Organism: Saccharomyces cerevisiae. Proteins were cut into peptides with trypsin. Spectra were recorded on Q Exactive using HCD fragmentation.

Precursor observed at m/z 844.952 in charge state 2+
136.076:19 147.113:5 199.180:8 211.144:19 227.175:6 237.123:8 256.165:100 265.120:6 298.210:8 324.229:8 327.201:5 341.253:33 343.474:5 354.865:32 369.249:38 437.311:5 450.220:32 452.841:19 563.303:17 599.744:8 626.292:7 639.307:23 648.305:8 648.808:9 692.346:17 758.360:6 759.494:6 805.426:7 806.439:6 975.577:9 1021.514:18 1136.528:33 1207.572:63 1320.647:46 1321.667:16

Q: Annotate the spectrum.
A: 147.113 is y1 | 450.220 is y4 | 563.303 is y5 | 692.346 is y6 | 805.426 is y7 | 1021.514 is y9 | 1136.528 is y10 | 1207.572 is y11 | 1320.647 is y12 | 256.165 is b3 | 369.249 is b4 | 341.253 is a4 | 199.180 is LI-CO internal | 227.175 is LI internal | 298.210 is ALI internal

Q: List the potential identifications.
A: AALILADSEIEISSEK (prob. 0.99)